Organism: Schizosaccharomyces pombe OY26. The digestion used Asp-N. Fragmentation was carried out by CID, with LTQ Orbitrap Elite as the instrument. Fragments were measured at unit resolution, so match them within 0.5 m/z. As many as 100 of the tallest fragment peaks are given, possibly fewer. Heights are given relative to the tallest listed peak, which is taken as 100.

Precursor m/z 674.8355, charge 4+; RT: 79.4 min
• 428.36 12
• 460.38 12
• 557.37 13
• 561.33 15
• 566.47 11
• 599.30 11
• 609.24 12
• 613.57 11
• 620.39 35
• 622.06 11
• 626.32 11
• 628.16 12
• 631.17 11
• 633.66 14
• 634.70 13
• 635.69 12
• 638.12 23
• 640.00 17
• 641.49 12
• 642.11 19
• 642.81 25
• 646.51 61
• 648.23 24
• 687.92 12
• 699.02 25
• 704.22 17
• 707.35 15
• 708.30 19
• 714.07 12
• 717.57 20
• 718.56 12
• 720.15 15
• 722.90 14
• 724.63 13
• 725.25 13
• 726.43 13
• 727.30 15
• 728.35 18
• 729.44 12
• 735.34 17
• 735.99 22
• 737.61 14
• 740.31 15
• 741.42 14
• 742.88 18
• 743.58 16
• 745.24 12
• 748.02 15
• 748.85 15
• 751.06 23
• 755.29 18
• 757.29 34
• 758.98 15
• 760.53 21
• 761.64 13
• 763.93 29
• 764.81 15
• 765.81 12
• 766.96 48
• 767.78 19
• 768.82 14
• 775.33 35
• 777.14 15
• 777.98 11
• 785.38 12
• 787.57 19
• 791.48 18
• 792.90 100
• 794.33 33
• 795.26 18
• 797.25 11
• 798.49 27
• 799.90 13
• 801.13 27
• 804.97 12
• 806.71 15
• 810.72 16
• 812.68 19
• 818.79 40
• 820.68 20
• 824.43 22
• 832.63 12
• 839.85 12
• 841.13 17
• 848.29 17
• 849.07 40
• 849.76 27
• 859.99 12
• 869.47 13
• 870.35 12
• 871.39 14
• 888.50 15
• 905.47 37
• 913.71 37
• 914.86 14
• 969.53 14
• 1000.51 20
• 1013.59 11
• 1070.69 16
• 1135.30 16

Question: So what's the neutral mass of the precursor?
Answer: Applying (m/z − 1.00728) × 4 yields 2695.313 Da.

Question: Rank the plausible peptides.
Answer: DKAIEDAQELNGEHEILEAMKNKA (high, 99%)

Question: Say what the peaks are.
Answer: y4 460.38, y7 791.48, y13²⁺ 735.34, y15²⁺ 849.07, y16²⁺ 913.71, y19²⁺ 1070.69, y20²⁺ 1135.30, y20³⁺ 757.29, y22³⁺ 818.79, b4 428.36, b8 871.39, b9 1000.51, b14-H2O²⁺ 766.96, b5 or b10²⁺ 557.37, b13²⁺ or y12²⁺ 707.35